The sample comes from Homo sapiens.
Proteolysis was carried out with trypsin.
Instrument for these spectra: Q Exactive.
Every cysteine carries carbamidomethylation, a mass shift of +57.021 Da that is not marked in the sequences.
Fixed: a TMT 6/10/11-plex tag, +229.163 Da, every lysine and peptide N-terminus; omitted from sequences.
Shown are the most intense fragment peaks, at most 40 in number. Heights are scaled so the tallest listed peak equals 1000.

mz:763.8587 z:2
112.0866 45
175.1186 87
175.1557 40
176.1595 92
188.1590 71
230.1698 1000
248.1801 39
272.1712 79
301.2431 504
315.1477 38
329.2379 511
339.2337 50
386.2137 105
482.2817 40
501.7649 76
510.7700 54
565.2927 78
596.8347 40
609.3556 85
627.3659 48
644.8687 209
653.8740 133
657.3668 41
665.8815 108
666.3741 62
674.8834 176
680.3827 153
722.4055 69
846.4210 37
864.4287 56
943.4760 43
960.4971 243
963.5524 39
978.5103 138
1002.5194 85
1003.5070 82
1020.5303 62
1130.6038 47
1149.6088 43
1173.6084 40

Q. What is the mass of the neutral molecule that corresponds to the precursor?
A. Taking the proton mass 1.00728 off the m/z and then multiplying by 2 gives 1525.703 Da.

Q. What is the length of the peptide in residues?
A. The peptide is 11 residues long.

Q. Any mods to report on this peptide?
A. Yes, it has phosphorylation on S5 and phosphorylation on T8.

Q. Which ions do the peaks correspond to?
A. 175.1186 y1; 386.2137 y3; 329.2379 b1; 960.4971 b7; 722.4055 y6-H3PO4; 609.3556 b5-H3PO4; 943.4760 b7-NH3; 301.2431 a1; 112.0866 R-NH3 immonium; 230.1698 whole tag

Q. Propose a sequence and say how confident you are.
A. {"VPGGS[Phospho]PRT[Phospho]PNR": 0.99}